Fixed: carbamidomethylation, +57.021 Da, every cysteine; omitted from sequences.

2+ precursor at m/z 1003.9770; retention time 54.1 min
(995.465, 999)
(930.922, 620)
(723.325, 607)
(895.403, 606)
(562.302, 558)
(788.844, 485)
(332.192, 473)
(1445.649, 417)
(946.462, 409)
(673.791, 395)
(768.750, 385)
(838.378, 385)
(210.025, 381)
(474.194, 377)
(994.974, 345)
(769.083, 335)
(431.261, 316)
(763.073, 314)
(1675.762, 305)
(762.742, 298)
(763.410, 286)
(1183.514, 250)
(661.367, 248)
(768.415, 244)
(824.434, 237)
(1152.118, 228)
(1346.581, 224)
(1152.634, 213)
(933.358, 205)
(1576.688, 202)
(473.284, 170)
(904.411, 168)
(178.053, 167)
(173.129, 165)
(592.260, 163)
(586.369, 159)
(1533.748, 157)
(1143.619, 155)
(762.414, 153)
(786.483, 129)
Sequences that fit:
* DRSDCLGEHLYVMVNAK (0.99)
Modifications: only the fixed ones
Molecular formula: C84H135N25O28S2
Calculated monoisotopic mass: 2005.9350 Da
Mass error: +2.2 ppm
Matched intensity: 68%
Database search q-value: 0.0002
From protein: Methylosome subunit pICln (CLNS1A, P54105)
Position in protein: 69-85
Order not fixed by the main ion series: R2-D4, C5-L10
Fragment annotation: [(995.465, "prec-NH3++"), (930.922, "b16++"), (723.325, "b12++"), (895.403, "b15++"), (562.302, "y5"), (788.844, "b13++"), (332.192, "y3"), (1445.649, "b12"), (946.462, "y16++"), (673.791, "b11++"), (838.378, "b14++"), (474.194, "b4"), (994.974, "prec-H2O++"), (431.261, "y4"), (1675.762, "b14"), (1183.514, "b10"), (661.367, "y6"), (824.434, "y7"), (1346.581, "b11"), (1576.688, "b13"), (592.260, "b10++"), (1533.748, "y13")]

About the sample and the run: Sample from Homo sapiens. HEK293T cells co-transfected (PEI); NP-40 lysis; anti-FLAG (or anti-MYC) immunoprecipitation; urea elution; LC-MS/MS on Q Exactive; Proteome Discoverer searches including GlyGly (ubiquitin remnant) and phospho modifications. Experimental condition: strain: HEK293T; material: cells; genotype: FLAG-KAP1 overexpression. Proteins were subjected to digestion with trypsin. Instrument: Q Exactive (fragmentation by HCD).